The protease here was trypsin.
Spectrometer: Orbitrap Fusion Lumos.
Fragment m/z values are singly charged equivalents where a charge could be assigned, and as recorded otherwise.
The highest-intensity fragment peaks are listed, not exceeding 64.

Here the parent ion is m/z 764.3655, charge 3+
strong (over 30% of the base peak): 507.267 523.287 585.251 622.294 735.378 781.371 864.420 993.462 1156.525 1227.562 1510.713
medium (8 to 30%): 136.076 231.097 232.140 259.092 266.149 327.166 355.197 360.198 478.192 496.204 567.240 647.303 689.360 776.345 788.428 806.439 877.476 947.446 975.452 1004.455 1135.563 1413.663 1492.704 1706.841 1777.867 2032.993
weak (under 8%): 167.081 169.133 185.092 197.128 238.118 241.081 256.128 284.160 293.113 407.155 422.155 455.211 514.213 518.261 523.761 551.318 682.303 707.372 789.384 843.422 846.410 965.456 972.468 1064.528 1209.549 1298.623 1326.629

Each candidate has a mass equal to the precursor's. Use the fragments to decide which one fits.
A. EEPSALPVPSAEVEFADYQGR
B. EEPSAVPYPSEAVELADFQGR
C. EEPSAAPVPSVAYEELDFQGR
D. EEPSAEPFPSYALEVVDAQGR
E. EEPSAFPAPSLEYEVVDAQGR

C - EEPSAAPVPSVAYEELDFQGR. b and y ions matched: 6 for A, 8 for B, 24 for C, 6 for D and 6 for E.

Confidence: 99%
Marked peaks: immonium Y 136.076 | int PS-18 167.081 | int PV-28 169.133 | int PS 185.092 | int PV 197.128 | a_2 231.097 | y_2 232.140 | int PSA-18 238.118 | b_2-18 241.081 | int PSA 256.128 | b_2 259.092 | int VPS-18 266.149 | int VPS 284.160 | int YE 293.113 | int PSAA 327.166 | int PSVA 355.197 | y_3 360.198 | int YEE 422.155 | b_5-18 496.204 | y_4 507.267 | b_5 514.213 | int PSVAY 518.261 | int PSAAPV 523.287 | int PVPSVA 551.318 | b_6-18 567.240 | b_6 585.251 | y_5 622.294 | int PSVAYE 647.303 | b_7 682.303 | y_6 735.378 | b_8 781.371 | y_7-18 846.410 | y_7 864.420 | b_10-18 947.446 | b_10 965.456 | y_8-18 975.452 | y_8 993.462 | b_11 1064.528 | b_12 1135.563 | y_9 1156.525 | y_10-18 1209.549 | y_10 1227.562 | b_13 1298.623 | y_11 1326.629 | y_12 1413.663 | y_13-18 1492.704 | y_13 1510.713 | y_15 1706.841 | y_16 1777.867 | y_19 2032.993